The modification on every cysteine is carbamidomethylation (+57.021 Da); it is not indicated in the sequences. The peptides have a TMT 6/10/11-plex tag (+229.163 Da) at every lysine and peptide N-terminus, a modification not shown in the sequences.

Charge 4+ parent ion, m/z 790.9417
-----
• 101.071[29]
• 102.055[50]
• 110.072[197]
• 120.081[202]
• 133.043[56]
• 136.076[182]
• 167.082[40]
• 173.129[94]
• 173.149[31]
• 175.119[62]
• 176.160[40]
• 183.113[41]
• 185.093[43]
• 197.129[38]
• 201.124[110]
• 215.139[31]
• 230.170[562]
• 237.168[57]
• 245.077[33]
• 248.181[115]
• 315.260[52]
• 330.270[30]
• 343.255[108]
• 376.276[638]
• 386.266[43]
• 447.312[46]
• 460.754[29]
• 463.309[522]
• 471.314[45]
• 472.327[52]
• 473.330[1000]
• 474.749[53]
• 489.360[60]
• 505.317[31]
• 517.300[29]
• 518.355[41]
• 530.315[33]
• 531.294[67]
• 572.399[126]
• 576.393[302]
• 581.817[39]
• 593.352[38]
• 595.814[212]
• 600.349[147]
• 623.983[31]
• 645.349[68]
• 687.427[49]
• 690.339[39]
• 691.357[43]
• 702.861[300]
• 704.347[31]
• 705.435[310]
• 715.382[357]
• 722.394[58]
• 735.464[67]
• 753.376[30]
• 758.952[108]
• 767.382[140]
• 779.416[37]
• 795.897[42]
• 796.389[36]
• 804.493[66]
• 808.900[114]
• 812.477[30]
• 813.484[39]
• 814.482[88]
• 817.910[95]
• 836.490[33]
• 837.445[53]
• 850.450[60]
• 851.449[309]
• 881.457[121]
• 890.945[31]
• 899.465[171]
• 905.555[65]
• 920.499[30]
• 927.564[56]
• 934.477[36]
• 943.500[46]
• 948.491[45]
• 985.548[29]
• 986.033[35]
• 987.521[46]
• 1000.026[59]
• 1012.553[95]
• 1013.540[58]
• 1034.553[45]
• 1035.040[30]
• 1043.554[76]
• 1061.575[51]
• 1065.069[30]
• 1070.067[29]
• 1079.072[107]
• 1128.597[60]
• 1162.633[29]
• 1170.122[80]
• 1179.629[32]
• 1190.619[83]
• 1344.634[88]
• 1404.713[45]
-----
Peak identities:
  376.276 y1
  463.309 y2
  576.393 y3
  705.435 y4
  905.555 y6
  343.255 b1
  471.314 b2
  715.382 b4
  899.465 b6
  1012.553 b7
  1344.634 b10
  851.449 b11++
  943.500 b13++
  1000.026 b14++
  1043.554 b15++
  1079.072 b16++
  1128.597 b17++
  687.427 y4-H2O
  881.457 b6-H2O
  934.477 b13-H2O++
  1034.553 b15-H2O++
  1035.040 b15-NH3++
  1070.067 b16-H2O++
  1170.122 b18-H2O++
  315.260 a1
  530.315 internal GDK
  101.071 imm. Q
  102.055 imm. E
  133.043 imm. C(cam)
  230.170 whole tag
Interpretation: IQEDPSLCGDKPSISAVTVELSK
Confidence: firm, 99%
Not ruled out: nothing close
Elemental formula: C129[13C]12H237N30[15N]3O45S
Theoretical neutral mass: 3159.7306 Da
Precursor mass error: +2.3 ppm
Source protein: COMM domain-containing protein 9 (COMMD9, Q9P000)
Residues: 153-175
Residues the ladder does not order: E3-D4, P5-S6, C8-D10, P12-S13, T18-V19

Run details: The sample derives from Homo sapiens. Experimental condition: run type: fraction series; material: synovial tissue; mixed groups: rheumatoid arthritis pools and osteoarthritis pools; extract: high pH reversed-phase peptide fraction. Proteins were cut into peptides with trypsin. Acquired on Q Exactive with HCD.